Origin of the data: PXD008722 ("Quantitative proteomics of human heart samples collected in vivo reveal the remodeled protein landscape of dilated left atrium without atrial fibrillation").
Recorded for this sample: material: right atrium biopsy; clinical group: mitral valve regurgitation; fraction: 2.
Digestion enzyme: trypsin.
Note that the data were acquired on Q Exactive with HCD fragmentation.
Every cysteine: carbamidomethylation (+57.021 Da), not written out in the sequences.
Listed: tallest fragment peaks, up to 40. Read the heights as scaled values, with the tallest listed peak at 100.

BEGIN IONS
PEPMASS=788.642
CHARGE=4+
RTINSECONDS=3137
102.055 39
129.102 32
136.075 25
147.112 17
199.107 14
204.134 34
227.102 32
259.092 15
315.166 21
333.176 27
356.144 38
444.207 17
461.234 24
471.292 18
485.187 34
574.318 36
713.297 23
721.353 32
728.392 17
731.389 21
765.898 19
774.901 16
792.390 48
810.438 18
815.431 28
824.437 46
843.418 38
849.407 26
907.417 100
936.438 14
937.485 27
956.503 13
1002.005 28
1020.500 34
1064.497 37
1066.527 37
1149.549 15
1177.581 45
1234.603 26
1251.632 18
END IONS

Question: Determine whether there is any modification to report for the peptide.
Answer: Modified: yes (oxidation on M23).

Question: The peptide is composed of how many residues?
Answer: 28 residues.

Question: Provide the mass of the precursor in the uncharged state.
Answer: The expression (m/z − 1.00728) × 4 evaluates to 3150.539 Da.

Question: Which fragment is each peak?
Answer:
147.112 y_1 +K
204.134 y_2 +G
333.176 y_3 +E
461.234 y_4 +Q
574.318 y_5 +L
721.353 y_6 +M[+15.9949]
792.390 y_7 +A
907.417 y_8 +D
1020.500 y_9 +L
1149.549 y_10 +E
849.407 b_7
936.438 b_8 +S
1064.497 b_9 +Q
1177.581 b_10 +L
1234.603 b_11 +G
731.389 b_13++ +KV
774.901 b_14++ +S
824.437 b_15++ +V
937.485 b_17++ +PE
1002.005 b_18++ +E
1066.527 b_19++ +E
129.102 y_1-H2O
315.166 y_3-H2O
444.207 y_4-NH3
728.392 y_7-CH4SO
843.418 y_8-CH4SO
956.503 y_9-CH4SO
765.898 b_14-H2O++
815.431 b_15-H2O++
199.107 int(PE-CO)
227.102 int(PE)
259.092 int(EE)
356.144 int(PEE)
485.187 int(PEEE)
713.297 int(PEEELD)
102.055 immonium E
136.075 immonium Y

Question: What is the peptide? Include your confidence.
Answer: ADLRETYSQLGKVSVPEEELDAM[+15.9949]LQEGK (confidence 99%)

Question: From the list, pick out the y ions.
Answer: y1, y2, y3, y4, y5, y6, y7, y8, y9 and y10.